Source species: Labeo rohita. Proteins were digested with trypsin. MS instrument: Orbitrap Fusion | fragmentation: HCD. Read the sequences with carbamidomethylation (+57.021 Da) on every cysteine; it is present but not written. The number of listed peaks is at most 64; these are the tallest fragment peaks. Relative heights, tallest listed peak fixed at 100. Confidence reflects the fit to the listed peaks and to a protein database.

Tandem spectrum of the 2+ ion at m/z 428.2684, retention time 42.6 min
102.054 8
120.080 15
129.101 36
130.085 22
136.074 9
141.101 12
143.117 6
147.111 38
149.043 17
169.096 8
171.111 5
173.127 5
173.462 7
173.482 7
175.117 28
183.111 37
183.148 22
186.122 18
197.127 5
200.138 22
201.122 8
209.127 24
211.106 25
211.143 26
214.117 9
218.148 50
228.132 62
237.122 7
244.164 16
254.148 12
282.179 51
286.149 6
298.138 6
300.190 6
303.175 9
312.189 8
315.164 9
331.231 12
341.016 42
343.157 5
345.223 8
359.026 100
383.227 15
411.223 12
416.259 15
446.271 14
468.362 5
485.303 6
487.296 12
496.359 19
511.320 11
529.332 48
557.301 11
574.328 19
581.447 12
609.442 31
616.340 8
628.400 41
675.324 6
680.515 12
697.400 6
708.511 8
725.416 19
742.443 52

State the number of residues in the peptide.
It has 8 residues.

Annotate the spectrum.
129.101 [y1-H2O], 130.085 [y1-NH3], 147.111 [y1], 200.138 [a2], 201.122 [y2-NH3], 211.106 [b2-NH3], 218.148 [y2], 228.132 [b2], 282.179 [internal PLA], 312.189 [internal TPL], 315.164 [internal NVT], 331.231 [y3], 383.227 [internal TPLA], 411.223 [b4-NH3], 511.320 [y5-H2O], 529.332 [y5], 628.400 [y6], 725.416 [y7-NH3], 742.443 [y7]

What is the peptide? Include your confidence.
LNVTPLAK
How sure: 0.99

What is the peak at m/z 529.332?
m/z: 529.332 | Ion: y5 | Description: the last 5 residues (TPLAK), charge 1+

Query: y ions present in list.
y1, y2, y3, y5, y6 and y7.